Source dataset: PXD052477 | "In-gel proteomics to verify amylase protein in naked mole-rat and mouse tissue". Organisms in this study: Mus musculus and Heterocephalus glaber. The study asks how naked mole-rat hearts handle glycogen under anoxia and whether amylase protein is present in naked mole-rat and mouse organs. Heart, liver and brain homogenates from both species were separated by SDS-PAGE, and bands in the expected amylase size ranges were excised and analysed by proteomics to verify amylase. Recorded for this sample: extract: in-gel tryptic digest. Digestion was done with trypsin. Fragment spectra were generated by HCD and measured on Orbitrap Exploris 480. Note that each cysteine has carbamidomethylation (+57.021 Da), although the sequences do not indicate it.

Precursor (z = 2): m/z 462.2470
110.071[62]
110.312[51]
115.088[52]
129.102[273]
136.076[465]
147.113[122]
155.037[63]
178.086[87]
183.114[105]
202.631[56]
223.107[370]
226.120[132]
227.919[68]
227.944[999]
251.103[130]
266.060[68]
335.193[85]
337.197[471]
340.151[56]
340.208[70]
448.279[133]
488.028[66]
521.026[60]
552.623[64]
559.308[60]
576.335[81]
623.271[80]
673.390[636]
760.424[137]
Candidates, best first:
1. YSPQLSTK - 0.99
Chemical formula: C41H66N10O14; Monoisotopic mass: 922.4760 Da; Share of listed intensity explained: 61%; Bonds covered: 6 of 7; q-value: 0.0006; Order not shown by the fragments: S6-T7
Peak assignments: 147.113 = y1; 335.193 = y3; 448.279 = y4; 576.335 = y5; 673.390 = y6; 337.197 = y6²⁺; 760.424 = y7; 251.103 = b2; 129.102 = y1-H2O; 559.308 = y5-NH3; 223.107 = a2; 226.120 = internal PQ; 136.076 = Y immonium